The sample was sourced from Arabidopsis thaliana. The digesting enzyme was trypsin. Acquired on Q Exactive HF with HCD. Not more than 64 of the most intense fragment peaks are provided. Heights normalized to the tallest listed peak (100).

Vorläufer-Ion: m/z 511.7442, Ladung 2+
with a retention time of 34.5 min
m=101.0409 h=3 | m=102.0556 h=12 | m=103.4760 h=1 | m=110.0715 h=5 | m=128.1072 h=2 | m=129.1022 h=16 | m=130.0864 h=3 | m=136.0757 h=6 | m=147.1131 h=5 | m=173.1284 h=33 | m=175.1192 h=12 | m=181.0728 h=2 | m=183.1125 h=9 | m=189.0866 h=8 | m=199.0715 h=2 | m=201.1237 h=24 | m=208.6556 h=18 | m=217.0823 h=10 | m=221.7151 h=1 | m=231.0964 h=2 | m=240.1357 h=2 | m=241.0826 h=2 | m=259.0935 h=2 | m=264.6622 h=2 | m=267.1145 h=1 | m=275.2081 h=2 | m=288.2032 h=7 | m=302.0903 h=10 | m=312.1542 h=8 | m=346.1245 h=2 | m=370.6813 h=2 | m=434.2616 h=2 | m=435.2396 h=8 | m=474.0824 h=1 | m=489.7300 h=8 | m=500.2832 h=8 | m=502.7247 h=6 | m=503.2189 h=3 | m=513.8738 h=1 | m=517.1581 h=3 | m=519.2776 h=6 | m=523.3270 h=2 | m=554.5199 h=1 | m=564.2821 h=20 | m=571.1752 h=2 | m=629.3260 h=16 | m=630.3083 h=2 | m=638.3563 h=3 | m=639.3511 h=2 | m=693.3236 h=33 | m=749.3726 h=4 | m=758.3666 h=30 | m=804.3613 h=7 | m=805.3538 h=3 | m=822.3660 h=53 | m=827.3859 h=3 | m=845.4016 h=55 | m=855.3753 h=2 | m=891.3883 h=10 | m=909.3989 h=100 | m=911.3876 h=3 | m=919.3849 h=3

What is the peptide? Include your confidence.
  ISEEEM(+15.99)LR, 99%

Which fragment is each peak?
102.0556 is immonium E | 173.1284 is a2 | 175.1192 is y1 | 183.1125 is b2-H2O | 189.0866 is int. SE-CO | 199.0715 is int. SE-H2O | 201.1237 is b2 | 217.0823 is int. SE | 231.0964 is int. EE-CO | 241.0826 is int. EE-H2O | 259.0935 is int. EE | 288.2032 is y2 | 312.1542 is b3-H2O | 346.1245 is int. SEE | 435.2396 is y3 | 500.2832 is y4-CH4SO | 564.2821 is y4 | 629.3260 is y5-CH4SO | 693.3236 is y5 | 758.3666 is y6-CH4SO | 804.3613 is y6-H2O | 822.3660 is y6 | 845.4016 is y7-CH4SO | 891.3883 is y7-H2O | 909.3989 is y7